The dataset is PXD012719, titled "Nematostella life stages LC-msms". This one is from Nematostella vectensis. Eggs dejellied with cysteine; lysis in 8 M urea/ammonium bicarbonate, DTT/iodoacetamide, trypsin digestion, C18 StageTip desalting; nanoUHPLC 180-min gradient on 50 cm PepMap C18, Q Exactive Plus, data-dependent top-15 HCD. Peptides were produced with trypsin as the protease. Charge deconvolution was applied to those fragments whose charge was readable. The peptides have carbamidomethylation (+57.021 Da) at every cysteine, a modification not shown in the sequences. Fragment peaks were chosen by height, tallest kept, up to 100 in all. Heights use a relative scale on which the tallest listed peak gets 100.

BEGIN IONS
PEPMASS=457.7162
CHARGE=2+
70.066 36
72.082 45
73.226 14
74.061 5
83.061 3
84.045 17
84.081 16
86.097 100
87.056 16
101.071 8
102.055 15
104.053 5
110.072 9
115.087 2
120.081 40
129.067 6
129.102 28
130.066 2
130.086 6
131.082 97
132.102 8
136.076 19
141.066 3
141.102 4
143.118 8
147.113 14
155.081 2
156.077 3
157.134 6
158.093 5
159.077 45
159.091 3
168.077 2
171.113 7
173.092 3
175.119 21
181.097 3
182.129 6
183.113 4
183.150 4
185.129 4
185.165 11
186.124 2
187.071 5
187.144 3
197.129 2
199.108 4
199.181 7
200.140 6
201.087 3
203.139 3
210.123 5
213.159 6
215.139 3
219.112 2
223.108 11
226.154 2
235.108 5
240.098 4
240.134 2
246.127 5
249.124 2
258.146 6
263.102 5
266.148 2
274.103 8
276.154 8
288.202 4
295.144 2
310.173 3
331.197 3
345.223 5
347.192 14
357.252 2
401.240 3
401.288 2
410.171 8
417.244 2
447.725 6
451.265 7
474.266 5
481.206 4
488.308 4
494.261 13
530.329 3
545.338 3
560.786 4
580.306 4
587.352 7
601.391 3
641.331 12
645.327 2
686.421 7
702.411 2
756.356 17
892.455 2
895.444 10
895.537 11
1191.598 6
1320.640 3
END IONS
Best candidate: SADFFAEK
Match probability: 99%
Elemental formula: C42H59N9O14 | Theoretical neutral mass: 913.4181 Da | Mass error: -0.3 ppm | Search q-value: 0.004 | Observed mass: 913.418 Da | Order not shown by the fragments: S1-A2
Peak identities: [(84.045, "immonium E-H2O"), (84.081, "immonium K-NH3"), (102.055, "immonium E"), (120.081, "immonium F"), (129.102, "y1-H2O"), (130.086, "y1-NH3"), (131.082, "a2"), (141.066, "b2-H2O"), (147.113, "y1"), (159.077, "b2"), (258.146, "y2-H2O"), (274.103, "b3"), (276.154, "y2"), (347.192, "y3"), (410.171, "DFF internal"), (481.206, "ADFF internal"), (494.261, "y4"), (641.331, "y5"), (756.356, "y6")]